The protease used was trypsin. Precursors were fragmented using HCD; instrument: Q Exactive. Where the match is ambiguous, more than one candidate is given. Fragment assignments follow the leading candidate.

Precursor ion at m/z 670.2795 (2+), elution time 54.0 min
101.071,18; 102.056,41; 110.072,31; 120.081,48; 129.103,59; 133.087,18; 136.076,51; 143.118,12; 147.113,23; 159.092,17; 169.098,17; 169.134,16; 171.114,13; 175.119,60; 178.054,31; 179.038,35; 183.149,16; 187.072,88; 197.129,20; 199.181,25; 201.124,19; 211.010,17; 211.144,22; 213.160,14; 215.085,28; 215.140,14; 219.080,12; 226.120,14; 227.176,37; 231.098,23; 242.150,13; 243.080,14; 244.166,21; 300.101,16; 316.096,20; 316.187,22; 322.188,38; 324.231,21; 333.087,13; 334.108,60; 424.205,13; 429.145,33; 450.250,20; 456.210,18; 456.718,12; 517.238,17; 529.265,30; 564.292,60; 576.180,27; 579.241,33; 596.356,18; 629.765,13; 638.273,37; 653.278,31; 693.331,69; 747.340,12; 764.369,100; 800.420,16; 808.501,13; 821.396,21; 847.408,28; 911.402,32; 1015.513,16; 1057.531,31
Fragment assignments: Q immonium at 101.071, E immonium at 102.056, F immonium at 120.081, y1 at 175.119, a2 at 215.085, b2 at 243.080, b3 at 300.101, internal GEM[+15.9949]-H2O at 316.096, y2 at 322.188, internal GEM[+15.9949] at 334.108, y7-CH4SO²⁺ at 424.205, b4 at 429.145, y3 at 450.250, y7²⁺ at 456.210, y4 at 564.292, b5 at 576.180, prec-CH4SO²⁺ at 638.273, y5 at 693.331, y6-NH3 at 747.340, y6 at 764.369, y7-CH4SO at 847.408, y7 at 911.402
First choice: C[+39.9949]VGEM[+15.9949]AENQFR
Chance of being right: 75%